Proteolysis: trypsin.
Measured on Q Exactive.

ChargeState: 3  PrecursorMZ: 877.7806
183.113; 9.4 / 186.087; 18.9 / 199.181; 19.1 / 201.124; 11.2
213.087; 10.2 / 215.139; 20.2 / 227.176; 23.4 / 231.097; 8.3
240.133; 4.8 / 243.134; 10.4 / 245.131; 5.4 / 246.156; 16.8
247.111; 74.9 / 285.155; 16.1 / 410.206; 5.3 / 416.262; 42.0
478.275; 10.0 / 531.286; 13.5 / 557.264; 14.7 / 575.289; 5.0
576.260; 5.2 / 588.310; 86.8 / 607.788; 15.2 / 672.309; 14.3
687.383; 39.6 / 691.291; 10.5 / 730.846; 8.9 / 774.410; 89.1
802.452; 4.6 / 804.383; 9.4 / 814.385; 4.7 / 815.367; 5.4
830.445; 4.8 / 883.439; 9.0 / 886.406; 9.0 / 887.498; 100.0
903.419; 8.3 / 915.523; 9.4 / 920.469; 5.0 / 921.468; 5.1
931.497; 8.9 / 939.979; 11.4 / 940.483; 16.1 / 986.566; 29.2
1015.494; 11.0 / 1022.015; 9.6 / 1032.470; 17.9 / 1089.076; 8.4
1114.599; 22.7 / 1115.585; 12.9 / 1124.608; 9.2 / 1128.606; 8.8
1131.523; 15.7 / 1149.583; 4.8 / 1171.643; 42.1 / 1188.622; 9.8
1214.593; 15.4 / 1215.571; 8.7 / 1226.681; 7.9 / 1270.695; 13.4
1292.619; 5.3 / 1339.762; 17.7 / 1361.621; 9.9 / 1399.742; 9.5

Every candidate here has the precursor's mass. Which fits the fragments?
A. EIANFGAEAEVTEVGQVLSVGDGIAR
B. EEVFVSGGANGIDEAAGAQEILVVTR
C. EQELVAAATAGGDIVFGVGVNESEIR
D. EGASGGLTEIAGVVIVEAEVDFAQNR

Choice A (EIANFGAEAEVTEVGQVLSVGDGIAR).

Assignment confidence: 0.99
Matched peaks:
183.11: int. VT-H2O
186.09: int. AN
201.12: int. VT
213.09: int. TE-H2O
215.14: a2+
231.10: int. TE
243.13: b2+
246.16: y2+
285.16: int. VGQ
410.21: b4-H2O+
416.26: y4+
531.29: y5+
557.26: b5-H2O+
575.29: b5+
588.31: y6+
687.38: y7+
774.41: y8+
814.39: b8-H2O+
815.37: b8-NH3+
886.41: b9-NH3+
887.50: y9+
903.42: b9+
986.57: y10+
1032.47: b10+
1114.60: y11+
1131.52: b11+
1171.64: y12+
1215.57: b12-NH3+
1270.70: y13+
1361.62: b13+
1399.74: y14+